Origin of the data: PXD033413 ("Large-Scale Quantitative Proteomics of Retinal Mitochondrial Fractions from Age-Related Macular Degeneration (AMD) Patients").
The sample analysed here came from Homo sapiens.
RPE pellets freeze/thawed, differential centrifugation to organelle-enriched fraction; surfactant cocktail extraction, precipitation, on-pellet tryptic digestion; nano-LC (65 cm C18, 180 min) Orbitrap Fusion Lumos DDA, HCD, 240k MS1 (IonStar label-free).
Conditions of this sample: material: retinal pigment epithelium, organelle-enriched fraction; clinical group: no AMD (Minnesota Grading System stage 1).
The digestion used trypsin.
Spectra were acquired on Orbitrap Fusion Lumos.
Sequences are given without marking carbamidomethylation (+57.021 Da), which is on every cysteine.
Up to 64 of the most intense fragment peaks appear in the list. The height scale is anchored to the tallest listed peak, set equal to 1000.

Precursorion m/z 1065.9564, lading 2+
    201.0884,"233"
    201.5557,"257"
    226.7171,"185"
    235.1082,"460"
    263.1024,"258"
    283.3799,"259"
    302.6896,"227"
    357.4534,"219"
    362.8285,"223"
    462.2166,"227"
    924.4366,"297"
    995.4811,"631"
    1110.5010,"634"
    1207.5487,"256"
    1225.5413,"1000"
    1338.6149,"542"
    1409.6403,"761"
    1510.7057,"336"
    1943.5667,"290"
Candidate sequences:
- DFDENTALDDAEEESFRK | highly likely
PTMs: none; Formula: C89H131N23O38; Calculated mass: 2129.9025 Da; Error: -2.0 ppm; Explained intensity: 71%; Backbone bonds with an ion: 8 of 17; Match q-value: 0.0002; From protein: Reticulocalbin-2 (RCN2, Q14257); Residues: 132-149
Fragment assignments:
* 201.0884 = internal AE
* 235.1082 = a2
* 263.1024 = b2
* 924.4366 = y7
* 995.4811 = y8
* 1110.5010 = y9
* 1225.5413 = y10
* 1338.6149 = y11
* 1409.6403 = y12
* 1510.7057 = y13